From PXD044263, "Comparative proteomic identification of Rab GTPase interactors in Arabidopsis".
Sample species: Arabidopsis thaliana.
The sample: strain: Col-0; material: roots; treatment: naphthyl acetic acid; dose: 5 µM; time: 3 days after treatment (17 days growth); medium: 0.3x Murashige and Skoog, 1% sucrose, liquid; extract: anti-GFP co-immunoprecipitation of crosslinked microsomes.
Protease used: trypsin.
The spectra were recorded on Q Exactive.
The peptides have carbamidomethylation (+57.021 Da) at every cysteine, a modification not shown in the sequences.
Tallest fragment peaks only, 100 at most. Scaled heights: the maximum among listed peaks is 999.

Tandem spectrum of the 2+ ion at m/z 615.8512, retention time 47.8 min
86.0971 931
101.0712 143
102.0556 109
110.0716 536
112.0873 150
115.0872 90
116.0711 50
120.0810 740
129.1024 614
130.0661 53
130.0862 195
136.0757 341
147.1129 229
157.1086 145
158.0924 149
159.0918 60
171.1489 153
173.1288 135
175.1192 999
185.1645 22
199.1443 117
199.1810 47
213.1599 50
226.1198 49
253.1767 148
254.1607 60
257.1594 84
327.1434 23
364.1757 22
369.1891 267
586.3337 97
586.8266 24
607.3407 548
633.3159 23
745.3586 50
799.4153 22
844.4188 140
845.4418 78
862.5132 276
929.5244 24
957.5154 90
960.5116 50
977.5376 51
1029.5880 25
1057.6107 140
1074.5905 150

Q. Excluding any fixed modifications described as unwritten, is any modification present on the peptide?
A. No.

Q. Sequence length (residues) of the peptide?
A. A total of 10 residues.

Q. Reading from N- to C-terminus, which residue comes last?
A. R, arginine.

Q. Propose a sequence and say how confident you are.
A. RPDQFTVLVR
Confidence: confident
Other contenders: none close

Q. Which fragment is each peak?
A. y1 +R 175.1192, y7 862.5132, y8 +D 977.5376, y9 +P 1074.5905, b2 +RP 254.1607, b3 +D 369.1891, b6 +QFT 745.3586, b7 +V 844.4188, b8 +L 957.5154, y1-H2O 157.1086, y1-NH3 158.0924, y2-NH3 257.1594, y8-NH3 960.5116, b6-H2O++ 364.1757, a8 929.5244, prec-NH3++ 607.3407, VL-CO internal 185.1645, VL internal 213.1599, imm(L/I) 86.0971, imm(Q) 101.0712, imm(R-NH3) 112.0873, imm(F) 120.0810